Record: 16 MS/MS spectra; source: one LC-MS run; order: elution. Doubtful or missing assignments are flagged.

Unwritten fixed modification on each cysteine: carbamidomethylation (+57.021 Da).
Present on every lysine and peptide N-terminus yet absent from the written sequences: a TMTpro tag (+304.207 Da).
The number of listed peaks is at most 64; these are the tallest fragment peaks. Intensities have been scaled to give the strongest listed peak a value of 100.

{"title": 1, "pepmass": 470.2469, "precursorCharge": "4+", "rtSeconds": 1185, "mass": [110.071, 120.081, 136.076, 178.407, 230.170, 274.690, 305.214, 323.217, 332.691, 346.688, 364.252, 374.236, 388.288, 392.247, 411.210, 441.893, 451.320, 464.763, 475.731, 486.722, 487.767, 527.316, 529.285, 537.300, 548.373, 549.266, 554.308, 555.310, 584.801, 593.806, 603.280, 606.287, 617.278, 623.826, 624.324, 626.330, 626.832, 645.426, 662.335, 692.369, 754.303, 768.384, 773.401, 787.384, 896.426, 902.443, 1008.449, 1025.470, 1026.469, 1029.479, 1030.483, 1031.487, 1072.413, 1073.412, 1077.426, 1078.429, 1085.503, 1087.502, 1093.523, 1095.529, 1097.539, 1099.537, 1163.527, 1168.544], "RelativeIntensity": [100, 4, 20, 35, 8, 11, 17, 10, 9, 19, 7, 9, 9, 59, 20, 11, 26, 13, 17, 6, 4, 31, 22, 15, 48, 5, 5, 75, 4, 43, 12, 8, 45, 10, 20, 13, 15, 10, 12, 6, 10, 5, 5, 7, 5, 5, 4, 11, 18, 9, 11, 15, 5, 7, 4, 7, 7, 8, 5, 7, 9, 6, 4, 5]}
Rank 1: unknown

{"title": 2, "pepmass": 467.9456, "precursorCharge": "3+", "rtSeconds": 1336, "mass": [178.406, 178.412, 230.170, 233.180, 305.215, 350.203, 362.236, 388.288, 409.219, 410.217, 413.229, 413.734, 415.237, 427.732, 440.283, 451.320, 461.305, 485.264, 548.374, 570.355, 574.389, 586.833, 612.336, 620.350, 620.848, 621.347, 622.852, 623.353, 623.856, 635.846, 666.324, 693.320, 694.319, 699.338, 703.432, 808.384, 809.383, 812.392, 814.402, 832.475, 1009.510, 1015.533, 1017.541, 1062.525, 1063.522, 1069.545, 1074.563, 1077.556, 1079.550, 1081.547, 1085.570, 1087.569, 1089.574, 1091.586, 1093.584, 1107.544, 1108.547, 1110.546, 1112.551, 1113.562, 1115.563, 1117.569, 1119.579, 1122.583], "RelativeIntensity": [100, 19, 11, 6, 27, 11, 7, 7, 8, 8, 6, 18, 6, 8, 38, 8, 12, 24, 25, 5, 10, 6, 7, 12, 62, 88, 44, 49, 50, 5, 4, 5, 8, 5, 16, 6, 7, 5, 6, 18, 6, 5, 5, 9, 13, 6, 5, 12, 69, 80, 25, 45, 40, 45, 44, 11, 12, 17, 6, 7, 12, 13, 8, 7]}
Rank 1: GVIEEPK + a sodium ion in place of a proton (+21.982 Da) (site open), low
Matched peaks: 305.22 is whole tag | 350.20 is y3^2 | 362.24 is b1 | 451.32 is y1 | 461.31 is b2 | 548.37 is y2 | 574.39 is b3 | 703.43 is b4

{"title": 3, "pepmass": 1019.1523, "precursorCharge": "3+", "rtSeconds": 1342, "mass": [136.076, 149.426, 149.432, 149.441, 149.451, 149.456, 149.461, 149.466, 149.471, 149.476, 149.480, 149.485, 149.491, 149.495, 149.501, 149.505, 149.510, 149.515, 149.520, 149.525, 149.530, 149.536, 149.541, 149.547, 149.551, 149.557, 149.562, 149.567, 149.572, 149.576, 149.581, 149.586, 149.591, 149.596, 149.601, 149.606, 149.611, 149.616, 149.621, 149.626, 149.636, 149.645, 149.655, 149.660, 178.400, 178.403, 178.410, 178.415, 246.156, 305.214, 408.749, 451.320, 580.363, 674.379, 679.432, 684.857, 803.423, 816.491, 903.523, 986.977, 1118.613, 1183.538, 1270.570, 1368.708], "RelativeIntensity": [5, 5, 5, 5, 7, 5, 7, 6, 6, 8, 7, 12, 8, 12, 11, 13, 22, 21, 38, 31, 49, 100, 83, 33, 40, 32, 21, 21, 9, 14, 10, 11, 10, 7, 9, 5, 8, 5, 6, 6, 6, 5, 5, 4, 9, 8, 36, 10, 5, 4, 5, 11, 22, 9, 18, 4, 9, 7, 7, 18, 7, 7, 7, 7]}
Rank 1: PGSQEGCYSGCSLSYTNSHVEK, high
Precursor error: +1.4 ppm
From protein: Afadin- and alpha-actinin-binding protein (SSX2IP, Q9Y2D8)
Matched peaks: 136.08 is imm Y | 305.21 is whole tag | 408.75 is y4^2 | 451.32 is y1 | 580.36 is y2 | 674.38 is b4 | 679.43 is y3 | 684.86 is y9^2 | 803.42 is b5 | 816.49 is y4 | 903.52 is y5 | 1118.61 is y7 | 1183.54 is b8 | 1270.57 is b9 | 1368.71 is y9

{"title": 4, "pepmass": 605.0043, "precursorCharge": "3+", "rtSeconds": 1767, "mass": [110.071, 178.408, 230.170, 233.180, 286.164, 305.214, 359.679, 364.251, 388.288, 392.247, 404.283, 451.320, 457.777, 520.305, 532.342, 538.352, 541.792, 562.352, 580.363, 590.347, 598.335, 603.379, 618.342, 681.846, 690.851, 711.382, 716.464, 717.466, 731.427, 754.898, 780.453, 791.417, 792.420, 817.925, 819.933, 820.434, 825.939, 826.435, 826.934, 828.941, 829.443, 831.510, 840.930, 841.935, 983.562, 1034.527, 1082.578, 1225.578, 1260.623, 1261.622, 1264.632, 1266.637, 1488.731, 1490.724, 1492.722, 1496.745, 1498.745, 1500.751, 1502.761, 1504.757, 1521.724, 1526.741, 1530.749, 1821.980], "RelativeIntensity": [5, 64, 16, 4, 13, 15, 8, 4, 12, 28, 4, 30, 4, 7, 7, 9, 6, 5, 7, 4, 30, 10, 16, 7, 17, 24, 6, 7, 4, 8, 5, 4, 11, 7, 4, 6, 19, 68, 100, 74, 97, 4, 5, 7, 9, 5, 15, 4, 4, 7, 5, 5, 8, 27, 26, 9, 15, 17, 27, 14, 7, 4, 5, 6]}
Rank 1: unassigned

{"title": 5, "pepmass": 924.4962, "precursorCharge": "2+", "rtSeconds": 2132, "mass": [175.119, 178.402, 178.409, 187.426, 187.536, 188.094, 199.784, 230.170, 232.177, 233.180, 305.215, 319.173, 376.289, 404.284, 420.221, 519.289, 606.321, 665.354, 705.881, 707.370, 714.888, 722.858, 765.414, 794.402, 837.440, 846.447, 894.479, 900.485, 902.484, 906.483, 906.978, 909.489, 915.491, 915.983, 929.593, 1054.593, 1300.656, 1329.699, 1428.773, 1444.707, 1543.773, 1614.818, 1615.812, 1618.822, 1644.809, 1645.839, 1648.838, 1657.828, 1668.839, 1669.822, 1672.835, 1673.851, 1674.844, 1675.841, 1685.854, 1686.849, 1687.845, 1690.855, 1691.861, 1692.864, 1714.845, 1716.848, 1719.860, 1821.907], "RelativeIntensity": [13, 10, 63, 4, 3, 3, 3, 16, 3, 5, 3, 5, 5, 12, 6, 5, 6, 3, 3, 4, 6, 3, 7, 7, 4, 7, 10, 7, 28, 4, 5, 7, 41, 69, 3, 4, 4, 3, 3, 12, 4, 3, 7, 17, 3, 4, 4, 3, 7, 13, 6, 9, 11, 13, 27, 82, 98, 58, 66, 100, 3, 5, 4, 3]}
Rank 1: no confident match

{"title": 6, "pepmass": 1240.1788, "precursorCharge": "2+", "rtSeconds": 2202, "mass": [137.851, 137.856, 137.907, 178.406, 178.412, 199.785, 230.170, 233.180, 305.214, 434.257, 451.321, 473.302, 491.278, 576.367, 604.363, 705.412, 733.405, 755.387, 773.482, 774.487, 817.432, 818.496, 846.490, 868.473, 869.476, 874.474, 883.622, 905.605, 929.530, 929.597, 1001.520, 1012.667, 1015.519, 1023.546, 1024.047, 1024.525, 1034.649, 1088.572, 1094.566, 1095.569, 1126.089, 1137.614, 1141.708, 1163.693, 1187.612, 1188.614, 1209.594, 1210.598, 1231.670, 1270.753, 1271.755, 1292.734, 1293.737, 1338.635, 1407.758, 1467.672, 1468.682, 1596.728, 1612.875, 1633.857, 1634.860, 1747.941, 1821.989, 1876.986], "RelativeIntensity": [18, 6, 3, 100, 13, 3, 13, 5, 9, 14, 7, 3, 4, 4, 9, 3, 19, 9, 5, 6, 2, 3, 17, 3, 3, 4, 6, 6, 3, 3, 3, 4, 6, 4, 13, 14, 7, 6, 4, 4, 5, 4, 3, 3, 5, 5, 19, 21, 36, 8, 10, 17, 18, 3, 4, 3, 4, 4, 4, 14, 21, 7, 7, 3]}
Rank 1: EGLELPEDEEEKK, carrying a sodium ion in place of a proton (+21.982 Da) at an undetermined site, high
Matched peaks: 305.21 is whole tag | 434.26 is b1 | 451.32 is y1 | 491.28 is b2 | 576.37 is a3 | 604.36 is b3 | 705.41 is a4 | 733.41 is b4 | 817.43 is y8^2 | 818.50 is a5 | 846.49 is b5 | 883.62 is y2 | 1012.67 is y3 | 1023.55 is y12^2 | 1094.57 is b7 | 1095.57 is b7 13C | 1141.71 is y4 | 1209.59 is b8 | 1210.60 is b8 13C | 1231.67 is parent-NH3^2 | 1270.75 is y5 | 1271.76 is y5 13C | 1338.64 is b9 | 1467.67 is b10 | 1468.68 is b10 13C | 1596.73 is b11 | 1633.86 is y8 | 1634.86 is y8 13C

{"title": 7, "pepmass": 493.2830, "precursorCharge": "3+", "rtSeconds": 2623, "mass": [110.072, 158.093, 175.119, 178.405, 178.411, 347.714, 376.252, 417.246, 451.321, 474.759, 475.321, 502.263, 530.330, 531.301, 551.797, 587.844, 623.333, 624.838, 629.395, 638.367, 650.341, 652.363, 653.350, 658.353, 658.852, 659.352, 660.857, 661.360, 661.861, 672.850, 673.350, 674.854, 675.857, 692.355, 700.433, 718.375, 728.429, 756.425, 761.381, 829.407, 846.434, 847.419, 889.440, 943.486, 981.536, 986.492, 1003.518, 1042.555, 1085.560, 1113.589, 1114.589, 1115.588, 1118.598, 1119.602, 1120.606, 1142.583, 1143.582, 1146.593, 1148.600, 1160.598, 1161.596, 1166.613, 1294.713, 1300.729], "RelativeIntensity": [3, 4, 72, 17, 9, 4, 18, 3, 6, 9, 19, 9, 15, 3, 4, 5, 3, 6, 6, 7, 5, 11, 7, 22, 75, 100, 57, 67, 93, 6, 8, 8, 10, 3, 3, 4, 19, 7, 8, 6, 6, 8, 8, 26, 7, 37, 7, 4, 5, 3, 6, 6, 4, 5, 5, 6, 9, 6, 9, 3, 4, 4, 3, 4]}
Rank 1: AVPGAPELLER with a sodium ion in place of a proton (+21.982 Da); the site is not settled, high
From protein: Chronophin (PDXP, Q96GD0)
Matched peaks: 158.09 is y1-NH3 | 175.12 is y1 | 376.25 is b1 | 417.25 is y3 | 475.32 is b2 | 502.26 is y9^2 | 530.33 is y4 | 551.80 is y10^2 | 629.40 is b4 | 700.43 is b5 | 761.38 is y6-NH3 | 889.44 is y8-NH3 | 986.49 is y9-NH3 | 1003.52 is y9 | 1085.56 is y10-NH3

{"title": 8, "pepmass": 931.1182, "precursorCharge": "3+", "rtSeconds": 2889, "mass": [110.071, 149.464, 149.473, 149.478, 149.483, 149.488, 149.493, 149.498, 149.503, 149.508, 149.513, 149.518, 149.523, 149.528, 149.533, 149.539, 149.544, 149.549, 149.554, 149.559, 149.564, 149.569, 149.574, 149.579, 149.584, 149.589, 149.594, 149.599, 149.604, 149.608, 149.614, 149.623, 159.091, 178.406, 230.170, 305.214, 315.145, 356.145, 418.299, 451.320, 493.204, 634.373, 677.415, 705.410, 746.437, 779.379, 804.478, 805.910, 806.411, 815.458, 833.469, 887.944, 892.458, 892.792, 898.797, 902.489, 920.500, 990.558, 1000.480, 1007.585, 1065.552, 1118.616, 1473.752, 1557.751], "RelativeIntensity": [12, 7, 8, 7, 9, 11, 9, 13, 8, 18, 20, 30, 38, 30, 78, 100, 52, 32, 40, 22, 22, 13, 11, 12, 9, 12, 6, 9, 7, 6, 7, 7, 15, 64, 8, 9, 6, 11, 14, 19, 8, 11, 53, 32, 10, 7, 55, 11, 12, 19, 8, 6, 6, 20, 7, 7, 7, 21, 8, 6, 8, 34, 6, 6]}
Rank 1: LSEAVWQPEEHYSSS(+79.97)PEK, high; alternatively LSEAVWQPEEHYSS(+79.97)SPEK, very low
These differ only in where the modification sits.
Precursor error: -2.5 ppm
From protein: DmX-like protein 1 (DMXL1, Q9Y485)
Matched peaks for the first candidate: 110.07 is imm H | 159.09 is imm W | 305.21 is whole tag | 356.15 is internal-PEE | 418.30 is b1 | 451.32 is y1 | 493.20 is internal-PEEH | 634.37 is b3 | 677.42 is y3 | 705.41 is b4 | 746.44 is y4-H3PO4 | 804.48 is b5 | 805.91 is b11^2 | 806.41 is b11^2 13C | 833.47 is y5-H3PO4 | 920.50 is y6-H3PO4 | 990.56 is b6 | 1118.62 is b7 | 1473.75 is b10

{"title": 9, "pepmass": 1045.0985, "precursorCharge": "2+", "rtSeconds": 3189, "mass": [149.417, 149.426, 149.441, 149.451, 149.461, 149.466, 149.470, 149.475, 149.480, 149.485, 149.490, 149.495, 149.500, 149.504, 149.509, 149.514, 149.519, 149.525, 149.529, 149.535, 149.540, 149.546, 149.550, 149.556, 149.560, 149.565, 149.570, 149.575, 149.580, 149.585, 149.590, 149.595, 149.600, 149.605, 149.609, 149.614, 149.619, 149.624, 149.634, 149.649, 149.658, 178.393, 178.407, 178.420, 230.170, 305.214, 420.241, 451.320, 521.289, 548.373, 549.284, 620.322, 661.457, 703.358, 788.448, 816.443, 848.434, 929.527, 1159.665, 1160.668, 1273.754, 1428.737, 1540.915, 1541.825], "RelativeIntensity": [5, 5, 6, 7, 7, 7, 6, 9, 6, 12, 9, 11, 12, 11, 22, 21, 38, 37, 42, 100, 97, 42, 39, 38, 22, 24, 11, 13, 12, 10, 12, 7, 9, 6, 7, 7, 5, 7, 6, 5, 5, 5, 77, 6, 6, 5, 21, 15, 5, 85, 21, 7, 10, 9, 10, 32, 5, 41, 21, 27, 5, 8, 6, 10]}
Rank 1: DEPGLLPEGGSALPK via the M+1 peak, very high
From protein: NHS-like protein 2 (NHSL2, Q5HYW2)
Matched peaks: 305.21 is whole tag | 420.24 is b1 | 451.32 is y1 | 521.29 is a2 | 548.37 is y2 | 549.28 is b2 | 661.46 is y3 | 703.36 is b4 | 788.45 is a5 | 816.44 is b5 | 929.53 is b6 | 1159.67 is y9 | 1160.67 is y9 13C

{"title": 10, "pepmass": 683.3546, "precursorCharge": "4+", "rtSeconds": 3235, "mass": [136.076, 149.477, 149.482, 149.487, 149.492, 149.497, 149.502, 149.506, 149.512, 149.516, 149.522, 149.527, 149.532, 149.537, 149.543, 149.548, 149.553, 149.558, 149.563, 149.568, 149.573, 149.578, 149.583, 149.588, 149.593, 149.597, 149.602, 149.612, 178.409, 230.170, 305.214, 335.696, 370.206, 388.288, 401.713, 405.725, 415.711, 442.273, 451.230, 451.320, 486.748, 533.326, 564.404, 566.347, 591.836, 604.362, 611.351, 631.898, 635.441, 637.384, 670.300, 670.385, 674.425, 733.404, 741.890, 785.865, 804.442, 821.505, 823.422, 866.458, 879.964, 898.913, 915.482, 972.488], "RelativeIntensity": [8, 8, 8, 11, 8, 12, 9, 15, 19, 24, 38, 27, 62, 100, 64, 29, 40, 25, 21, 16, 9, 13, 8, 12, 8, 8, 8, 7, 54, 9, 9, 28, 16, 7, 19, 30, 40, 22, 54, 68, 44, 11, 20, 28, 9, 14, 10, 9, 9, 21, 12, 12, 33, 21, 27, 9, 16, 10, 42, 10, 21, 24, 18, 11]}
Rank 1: HIDCAAIYGNEPEIGEALK plus a sodium ion in place of a proton (+21.982 Da), site not determined, high
From protein: Aldo-keto reductase family 1 member A1 (AKR1A1, P14550)
Matched peaks: 136.08 is imm Y | 305.21 is whole tag | 335.70 is b3^2 | 415.71 is b4^2 | 442.27 is b1 | 451.23 is b5^2 | 451.32 is y1 | 486.75 is b6^2 | 564.40 is y2 | 635.44 is y3 | 670.39 is b3 | 741.89 is y11^2 | 785.87 is b11^2 | 821.51 is y5 | 823.42 is y12^2 | 879.96 is y13^2 | 898.91 is b13^2 | 915.48 is y14^2 | 972.49 is b6

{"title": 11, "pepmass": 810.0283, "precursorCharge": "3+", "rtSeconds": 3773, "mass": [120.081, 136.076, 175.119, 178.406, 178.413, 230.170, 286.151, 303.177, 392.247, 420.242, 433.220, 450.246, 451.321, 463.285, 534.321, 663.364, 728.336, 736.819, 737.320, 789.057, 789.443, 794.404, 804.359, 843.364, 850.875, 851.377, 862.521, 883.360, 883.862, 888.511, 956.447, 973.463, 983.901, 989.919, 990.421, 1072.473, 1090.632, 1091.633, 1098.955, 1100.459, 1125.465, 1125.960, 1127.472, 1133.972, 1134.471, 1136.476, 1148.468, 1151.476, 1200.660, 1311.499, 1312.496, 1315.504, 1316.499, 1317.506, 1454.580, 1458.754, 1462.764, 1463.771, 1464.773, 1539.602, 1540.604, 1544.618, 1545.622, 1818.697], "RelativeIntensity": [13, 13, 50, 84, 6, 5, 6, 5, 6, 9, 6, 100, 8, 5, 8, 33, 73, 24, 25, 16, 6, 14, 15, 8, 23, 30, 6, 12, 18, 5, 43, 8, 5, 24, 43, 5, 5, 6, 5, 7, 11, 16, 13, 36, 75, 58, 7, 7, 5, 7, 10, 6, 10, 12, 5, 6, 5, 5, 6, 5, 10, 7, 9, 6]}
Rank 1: SAAEMYGSSFDLDYDFQR and a sodium ion in place of a proton (+21.982 Da), position not fixed by the fragments, high
From protein: Isoform C1 of Heterogeneous nuclear ribonucleoproteins C1/C2 (HNRNPC, P07910-2)
Matched peaks: 120.08 is imm F | 136.08 is imm Y | 175.12 is y1 | 286.15 is y2-NH3 | 303.18 is y2 | 392.25 is b1 | 433.22 is y3-NH3 | 450.25 is y3 | 463.29 is b2 | 534.32 is b3 | 663.36 is b4 | 728.34 is y5 | 794.40 is b5 | 804.36 is parent-NH3^3 | 843.36 is y6 | 883.36 is y14^2 | 883.86 is y14^2 13C | 956.45 is y7 | 1454.58 is y12-NH3

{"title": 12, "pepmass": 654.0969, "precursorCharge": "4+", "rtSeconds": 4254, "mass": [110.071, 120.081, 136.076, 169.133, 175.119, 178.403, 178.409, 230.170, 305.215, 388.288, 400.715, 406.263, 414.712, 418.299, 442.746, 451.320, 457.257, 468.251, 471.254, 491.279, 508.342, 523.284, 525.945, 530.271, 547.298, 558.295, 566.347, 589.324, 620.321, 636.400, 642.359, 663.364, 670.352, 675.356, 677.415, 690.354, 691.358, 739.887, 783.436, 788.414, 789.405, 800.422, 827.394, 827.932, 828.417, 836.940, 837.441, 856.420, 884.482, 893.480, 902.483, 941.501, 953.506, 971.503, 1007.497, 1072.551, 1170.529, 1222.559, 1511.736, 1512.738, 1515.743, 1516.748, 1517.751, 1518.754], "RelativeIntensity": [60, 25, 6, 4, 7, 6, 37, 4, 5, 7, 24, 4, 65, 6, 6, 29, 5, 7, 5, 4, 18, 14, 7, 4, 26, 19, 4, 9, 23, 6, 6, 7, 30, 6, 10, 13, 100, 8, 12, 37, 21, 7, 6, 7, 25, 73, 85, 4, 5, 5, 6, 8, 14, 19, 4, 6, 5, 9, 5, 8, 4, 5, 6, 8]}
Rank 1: GEEAHLPPVSDLTVEFDK and a sodium ion in place of a proton (+21.982 Da), position not fixed by the fragments, high
From protein: Ankyrin repeat and LEM domain-containing protein 2 (ANKLE2, Q86XL3)
Matched peaks: 110.07 is imm H | 120.08 is imm F | 305.22 is whole tag | 414.71 is b5^2 | 451.32 is y1 | 471.25 is b6^2 | 491.28 is b2 | 566.35 is y2 | 620.32 is b3 | 663.36 is a4 | 690.35 is y9^2 | 691.36 is b4 | 739.89 is y10^2 | 788.41 is y11^2 | 800.42 is a5 | 828.42 is b5 | 884.48 is y13-H2O^2 | 893.48 is y13^2 | 941.50 is b6 | 953.51 is y14-NH3^2

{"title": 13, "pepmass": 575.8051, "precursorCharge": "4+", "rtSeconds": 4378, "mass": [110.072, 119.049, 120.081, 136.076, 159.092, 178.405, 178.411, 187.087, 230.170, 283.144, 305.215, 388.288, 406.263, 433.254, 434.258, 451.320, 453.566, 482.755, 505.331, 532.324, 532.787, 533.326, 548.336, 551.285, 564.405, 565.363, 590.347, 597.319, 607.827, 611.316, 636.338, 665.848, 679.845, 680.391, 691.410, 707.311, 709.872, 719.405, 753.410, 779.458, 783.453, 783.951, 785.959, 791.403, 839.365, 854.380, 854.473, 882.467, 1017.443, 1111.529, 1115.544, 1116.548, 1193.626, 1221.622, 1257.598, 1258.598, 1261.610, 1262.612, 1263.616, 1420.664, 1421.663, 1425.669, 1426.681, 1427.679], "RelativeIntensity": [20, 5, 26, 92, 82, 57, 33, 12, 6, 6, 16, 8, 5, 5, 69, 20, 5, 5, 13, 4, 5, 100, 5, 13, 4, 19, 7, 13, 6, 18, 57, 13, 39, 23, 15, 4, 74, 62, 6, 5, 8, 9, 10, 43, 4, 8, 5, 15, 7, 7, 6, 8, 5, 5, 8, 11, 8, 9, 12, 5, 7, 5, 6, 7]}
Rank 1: no peptide assigned

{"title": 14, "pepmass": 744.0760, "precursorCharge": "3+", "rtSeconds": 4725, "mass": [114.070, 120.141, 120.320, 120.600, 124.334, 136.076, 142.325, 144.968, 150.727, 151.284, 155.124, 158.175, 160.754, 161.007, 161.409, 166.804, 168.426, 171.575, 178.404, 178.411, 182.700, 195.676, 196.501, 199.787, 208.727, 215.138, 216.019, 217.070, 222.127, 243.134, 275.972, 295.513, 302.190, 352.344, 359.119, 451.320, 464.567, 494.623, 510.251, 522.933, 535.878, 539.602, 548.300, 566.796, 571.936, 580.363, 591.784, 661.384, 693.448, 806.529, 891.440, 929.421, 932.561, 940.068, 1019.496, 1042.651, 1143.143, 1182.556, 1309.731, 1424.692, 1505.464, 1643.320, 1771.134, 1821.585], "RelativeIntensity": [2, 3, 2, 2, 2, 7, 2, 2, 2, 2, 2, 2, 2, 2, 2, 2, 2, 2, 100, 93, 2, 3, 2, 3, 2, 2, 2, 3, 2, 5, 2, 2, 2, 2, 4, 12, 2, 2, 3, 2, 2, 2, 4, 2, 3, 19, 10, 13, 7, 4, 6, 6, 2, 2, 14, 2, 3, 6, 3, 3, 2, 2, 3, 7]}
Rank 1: DQLN(+0.98)DQYLELLEK, high
Precursor error: +1.6 ppm
From protein: Coiled-coil domain-containing protein 93 (CCDC93, Q567U6)
Matched peaks: 136.08 is imm Y | 359.12 is internal-N(+0.98)DQ | 451.32 is y1 | 548.30 is b2 | 580.36 is y2 | 661.38 is b3 | 693.45 is y3 | 806.53 is y4 | 891.44 is b5 | 1019.50 is b6 | 1182.56 is b7 | 1424.69 is b9

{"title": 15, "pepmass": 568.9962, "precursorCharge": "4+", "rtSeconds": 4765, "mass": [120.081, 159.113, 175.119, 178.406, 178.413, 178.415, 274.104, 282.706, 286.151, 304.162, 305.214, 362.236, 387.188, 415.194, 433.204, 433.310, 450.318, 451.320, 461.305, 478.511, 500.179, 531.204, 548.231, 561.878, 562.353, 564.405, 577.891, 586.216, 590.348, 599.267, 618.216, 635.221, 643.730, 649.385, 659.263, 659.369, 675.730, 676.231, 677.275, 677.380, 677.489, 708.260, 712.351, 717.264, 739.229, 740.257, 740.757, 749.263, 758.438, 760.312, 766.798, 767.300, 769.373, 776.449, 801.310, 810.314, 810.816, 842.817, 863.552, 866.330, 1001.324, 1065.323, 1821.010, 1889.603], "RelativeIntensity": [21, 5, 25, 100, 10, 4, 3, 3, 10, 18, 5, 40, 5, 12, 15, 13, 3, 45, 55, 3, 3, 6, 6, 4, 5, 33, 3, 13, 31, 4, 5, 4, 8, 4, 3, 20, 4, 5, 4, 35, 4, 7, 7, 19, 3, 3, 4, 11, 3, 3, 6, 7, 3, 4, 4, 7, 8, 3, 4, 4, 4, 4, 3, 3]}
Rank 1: GVESVFDIM(+15.99)EMEDEER with a calcium ion in place of two protons (+37.947 Da) (unlocalised), low; alternatively GVESVFDIMEM(+15.99)EDEER with a calcium ion in place of two protons (+37.947 Da); the site is not settled, very low
These differ only in where the modification sits.
From protein: U5 small nuclear ribonucleoprotein 200 kDa helicase (SNRNP200, O75643)
Matched peaks for the first candidate: 120.08 is imm F | 175.12 is y1 | 286.15 is y2-H2O | 304.16 is y2 | 305.21 is whole tag | 362.24 is b1 | 415.19 is y3-H2O | 433.20 is y3 | 433.31 is a2 | 461.31 is b2 | 531.20 is y4-NH3 | 548.23 is y4 | 562.35 is a3 | 586.22 is y9-CH4SO^2 | 590.35 is b3 | 618.22 is y9^2 | 643.73 is y10-CH4SO^2 | 649.39 is a4 | 659.26 is y5-H2O | 659.37 is b4-H2O | 675.73 is y10^2 | 676.23 is y10^2 13C | 677.28 is y5 | 677.38 is b4 | 717.26 is y11-CH4SO^2 | 740.26 is y11-H2O^2 | 740.76 is y11-NH3^2 | 749.26 is y11^2 | 758.44 is b5-H2O | 776.45 is b5

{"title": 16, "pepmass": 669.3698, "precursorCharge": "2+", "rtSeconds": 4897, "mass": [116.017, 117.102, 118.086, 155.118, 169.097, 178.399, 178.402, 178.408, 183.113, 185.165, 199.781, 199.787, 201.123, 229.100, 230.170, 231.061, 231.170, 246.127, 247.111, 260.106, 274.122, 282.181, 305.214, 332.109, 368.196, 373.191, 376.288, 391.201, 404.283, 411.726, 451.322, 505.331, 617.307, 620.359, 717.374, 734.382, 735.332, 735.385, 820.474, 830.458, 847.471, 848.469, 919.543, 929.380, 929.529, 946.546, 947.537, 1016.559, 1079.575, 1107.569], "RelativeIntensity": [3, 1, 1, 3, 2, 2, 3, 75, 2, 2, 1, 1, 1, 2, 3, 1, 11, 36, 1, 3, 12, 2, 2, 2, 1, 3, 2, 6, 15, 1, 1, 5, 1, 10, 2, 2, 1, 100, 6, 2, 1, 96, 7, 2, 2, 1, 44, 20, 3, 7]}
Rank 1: VTDDLVCLV, very high
Precursor error: +1.3 ppm
From protein: Signal recognition particle 9 kDa protein (SRP9, P49458)
Matched peaks: 118.09 is y1 | 231.06 is internal-DD | 231.17 is y2 | 246.13 is internal-CL-CO | 260.11 is internal-VC | 274.12 is internal-CL | 305.21 is whole tag | 332.11 is internal-TDD | 373.19 is y3-H2O | 376.29 is a1 | 391.20 is y3 | 404.28 is b1 | 505.33 is b2 | 620.36 is b3 | 717.37 is b4-H2O | 735.39 is b4 | 820.47 is a5 | 830.46 is b5-H2O | 848.47 is b5 | 919.54 is a6 | 929.53 is b6-H2O | 947.54 is b6 | 1079.58 is a7 | 1107.57 is b7

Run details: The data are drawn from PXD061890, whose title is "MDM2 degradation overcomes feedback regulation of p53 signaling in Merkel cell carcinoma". In terms of species, the sample is from Homo sapiens. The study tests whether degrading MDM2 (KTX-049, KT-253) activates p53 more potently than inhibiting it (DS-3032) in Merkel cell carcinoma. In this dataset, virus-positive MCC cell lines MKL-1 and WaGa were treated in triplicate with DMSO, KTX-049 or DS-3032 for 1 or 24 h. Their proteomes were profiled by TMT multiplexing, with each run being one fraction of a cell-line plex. Cells lysed in 8 M urea/EPPS, reduced (TCEP), alkylated (iodoacetamide), methanol-chloroform precipitated, trypsin digested, TMT labelled and fractionated; analysed on Orbitrap Fusion Lumos. Proteins were cut into peptides with trypsin. MS instrument: Orbitrap Fusion Lumos | fragmentation: HCD.